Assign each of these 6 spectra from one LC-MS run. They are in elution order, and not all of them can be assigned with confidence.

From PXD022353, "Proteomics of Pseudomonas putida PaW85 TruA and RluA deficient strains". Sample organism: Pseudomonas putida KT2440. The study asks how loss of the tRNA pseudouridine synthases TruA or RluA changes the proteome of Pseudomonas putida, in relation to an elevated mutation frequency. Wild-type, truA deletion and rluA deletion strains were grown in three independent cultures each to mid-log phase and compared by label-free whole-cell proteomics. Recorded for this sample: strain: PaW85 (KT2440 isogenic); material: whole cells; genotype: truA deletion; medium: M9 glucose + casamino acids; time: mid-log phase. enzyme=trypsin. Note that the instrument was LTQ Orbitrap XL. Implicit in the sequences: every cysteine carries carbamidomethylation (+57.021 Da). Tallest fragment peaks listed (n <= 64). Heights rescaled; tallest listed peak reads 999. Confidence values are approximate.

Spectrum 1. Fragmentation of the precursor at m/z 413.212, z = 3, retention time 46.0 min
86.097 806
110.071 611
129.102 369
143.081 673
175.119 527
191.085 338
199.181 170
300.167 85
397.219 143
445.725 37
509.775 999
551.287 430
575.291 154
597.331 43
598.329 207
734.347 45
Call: SMKRPAFEDR at M+1
Reliability: 0.95
Formula: C52H85N17O16S; Calculated monoisotopic mass: 1235.6081 Da; Protein's organism: Pseudomonas putida; Stretches of unproven order: P5-D9
Explained peaks:
- y1, 175.12
- a2, 191.09
- y7 2+, 445.73
- y8 2+, 509.78
- y9 2+, 575.29
- y6, 734.35

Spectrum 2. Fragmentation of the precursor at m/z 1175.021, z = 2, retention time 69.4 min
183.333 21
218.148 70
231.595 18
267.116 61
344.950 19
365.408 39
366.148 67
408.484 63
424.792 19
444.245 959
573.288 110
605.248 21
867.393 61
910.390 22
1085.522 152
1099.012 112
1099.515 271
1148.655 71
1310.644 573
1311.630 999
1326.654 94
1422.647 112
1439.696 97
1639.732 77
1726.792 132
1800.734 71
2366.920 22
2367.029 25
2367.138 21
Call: MYAEQSAEQPQ[Deamidated]GGAQQAEPEAK
Reliability: 0.75
Other candidates: MYAEQSAEQ[Deamidated]PQGGAQQAEPEAK (prob. 0.10); none of these (prob. 0.15)
Protein's organism: Pseudomonas putida
Explained peaks, assuming the first:
- y2, 218.15
- a2, 267.12
- b3, 366.15
- y4, 444.25
- y5, 573.29
- b5-H2O, 605.25
- y11, 1085.52
- y13, 1311.63
- y14-NH3, 1422.65
- y14, 1439.70
- y17, 1726.79

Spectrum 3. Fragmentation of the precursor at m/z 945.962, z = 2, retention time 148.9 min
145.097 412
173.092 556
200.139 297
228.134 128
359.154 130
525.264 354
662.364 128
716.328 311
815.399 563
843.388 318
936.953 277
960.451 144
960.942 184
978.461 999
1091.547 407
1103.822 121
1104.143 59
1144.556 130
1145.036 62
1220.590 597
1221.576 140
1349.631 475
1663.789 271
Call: QVSNLEELYVN[Ammonia-loss]GSQTAR
Reliability: 0.25
Other candidates: QVSNLEELYVNGSQ[Ammonia-loss]TAR (prob. 0.10); none of these (prob. 0.65)
Explained peaks, assuming the first:
- internal TA-CO, 145.10
- internal TA, 173.09
- a2, 200.14
- b2, 228.13
- b5-NH3, 525.26
- y7, 716.33
- y8, 815.40
- parent-H2O 2+, 936.95
- y9-H2O, 960.45
- y9, 978.46
- y10, 1091.55
- y11, 1220.59
- y12, 1349.63
- y15, 1663.79

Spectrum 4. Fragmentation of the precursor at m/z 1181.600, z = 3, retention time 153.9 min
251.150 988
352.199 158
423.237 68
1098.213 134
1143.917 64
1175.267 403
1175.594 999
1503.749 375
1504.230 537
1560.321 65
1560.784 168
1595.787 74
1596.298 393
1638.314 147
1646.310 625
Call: LHTAISDLEVENHDEKGHLWNLRYPLADGAK at M+1
Reliability: 0.50
Other candidates: LHTAISDLEVEN[Deamidated]HDEKGHLWNLRYPLADGAK (prob. 0.05); none of these (prob. 0.45)
Explained peaks, assuming the first:
- b2, 251.15
- b3, 352.20
- b4, 423.24
- parent-H2O 3+, 1175.27
- parent-NH3 3+, 1175.59
- y26 2+, 1503.75
- y28 2+, 1595.79
- y28 2+ isotope, 1596.30
- y29 2+, 1646.31

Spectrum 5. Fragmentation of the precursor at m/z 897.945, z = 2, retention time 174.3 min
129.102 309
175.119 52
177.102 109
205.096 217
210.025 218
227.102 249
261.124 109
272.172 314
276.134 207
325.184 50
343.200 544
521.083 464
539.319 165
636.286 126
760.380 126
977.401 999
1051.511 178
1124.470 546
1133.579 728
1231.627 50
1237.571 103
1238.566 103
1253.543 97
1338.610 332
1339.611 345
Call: ATIGITLFPEDGDSTEK at M+1
Reliability: 0.90
Formula: C78H124N18O30; Calculated monoisotopic mass: 1792.8731 Da; Protein's organism: Pseudomonas putida; Stretches of unproven order: A1-G4, P9-D11, G12-K17
Explained peaks:
- y1-H2O, 129.10
- internal PE, 227.10
- b4-H2O, 325.18
- b4, 343.20
- b6-H2O, 539.32
- y6, 636.29
- y9, 977.40
- y10, 1124.47
- y11, 1237.57
- y11 isotope, 1238.57
- y12, 1338.61
- y12 isotope, 1339.61

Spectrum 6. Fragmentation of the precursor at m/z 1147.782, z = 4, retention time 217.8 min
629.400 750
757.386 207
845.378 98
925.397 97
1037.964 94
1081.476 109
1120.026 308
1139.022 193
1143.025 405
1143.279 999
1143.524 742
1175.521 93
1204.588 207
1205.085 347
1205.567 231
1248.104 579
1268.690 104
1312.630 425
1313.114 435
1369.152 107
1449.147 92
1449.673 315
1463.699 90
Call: QAFEEAIHTHAYQYCIESLGMDEGEIFNMYHEIPSVAKK at M+2
Reliability: 0.45
Other candidates: QAFEEAIHTHAYQYCIESLGMDEGEIFN[Deamidated]MYHEIPSVAKK at M+1 (prob. 0.10); none of these (prob. 0.45)
Explained peaks, assuming the first:
- y6, 629.40
- b14 2+, 845.38
- b15 2+, 925.40
- b17-NH3 2+, 1037.96
- b18-NH3 2+, 1081.48
- y20-H2O 2+, 1139.02
- parent-NH3 4+, 1143.03
- parent-NH3 4+ isotope, 1143.28
- parent-NH3 4+ 2nd isotope, 1143.52
- y21 2+, 1204.59
- y21 2+ isotope, 1205.09
- y22 2+, 1248.10
- y23 2+, 1312.63
- y24 2+, 1369.15